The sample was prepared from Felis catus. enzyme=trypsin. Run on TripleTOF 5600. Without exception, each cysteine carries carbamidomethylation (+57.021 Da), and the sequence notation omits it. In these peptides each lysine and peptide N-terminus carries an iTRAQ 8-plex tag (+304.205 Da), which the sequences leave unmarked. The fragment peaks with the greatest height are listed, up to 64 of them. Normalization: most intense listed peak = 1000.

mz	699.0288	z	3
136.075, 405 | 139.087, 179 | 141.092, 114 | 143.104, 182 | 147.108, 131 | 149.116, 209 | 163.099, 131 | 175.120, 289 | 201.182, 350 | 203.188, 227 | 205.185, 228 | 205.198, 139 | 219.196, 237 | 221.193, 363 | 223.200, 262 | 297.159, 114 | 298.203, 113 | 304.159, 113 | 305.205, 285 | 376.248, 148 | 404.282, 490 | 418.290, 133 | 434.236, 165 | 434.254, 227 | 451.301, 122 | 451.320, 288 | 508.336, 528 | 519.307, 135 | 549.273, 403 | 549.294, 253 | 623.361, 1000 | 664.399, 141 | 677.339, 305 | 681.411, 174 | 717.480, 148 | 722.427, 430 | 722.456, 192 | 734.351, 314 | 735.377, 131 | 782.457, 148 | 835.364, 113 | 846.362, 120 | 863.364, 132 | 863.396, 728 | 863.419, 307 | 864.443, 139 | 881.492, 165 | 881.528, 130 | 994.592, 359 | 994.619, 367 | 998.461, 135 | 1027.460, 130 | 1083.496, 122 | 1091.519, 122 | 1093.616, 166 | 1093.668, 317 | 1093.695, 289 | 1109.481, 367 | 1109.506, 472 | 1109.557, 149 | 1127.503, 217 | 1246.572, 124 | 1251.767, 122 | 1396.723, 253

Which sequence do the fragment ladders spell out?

Precursor m/z 699.0288 at 3+ works out to 2094.065 Da neutral mass.

y series, read from the C-terminus, beginning at water plus a proton (19.018):
y1 451.320: +432.302 = K(+304.21)
y2 508.336: +57.016 = G
y3 623.361: +115.025 = D
y4 722.427: +99.066 = V
From: last y ion; to: whole peptide (MH+); difference: 1372.64 = a gap, not read here

b series, N-terminal residue first, counted from a proton (1.007):
b1 434.254: +433.247 = E with the terminal +304.21
b2 549.273: +115.019 = D
b3 677.339: +128.066 = Q
b4 734.351: +57.012 = G
b5 863.396: +129.045 = E
b7 1127.503: +264.107 = possibly T + Y

Across the two ladders, b 1127.503 to the complement of y 722.427: 246.15 = possibly F + V

Combined: EDQGE<264.107><246.15>VDGK. These steps give only the mass of each gap.

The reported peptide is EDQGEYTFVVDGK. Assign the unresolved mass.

YT weighs 264.111, for the gap of 264.107.
FV weighs 246.137, for the gap of 246.15.
Calculated mass 2094.073 Da; observed 2094.065 Da.

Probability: 99%
Peak assignments: 136.08 (immonium Y) | 434.25 (b1) | 451.32 (y1) | 508.34 (y2) | 549.27 (b2) | 623.36 (y3) | 677.34 (b3) | 722.43 (y4) | 734.35 (b4) | 846.36 (b5-17) | 863.40 (b5) | 1109.51 (b7-18) | 1127.50 (b7)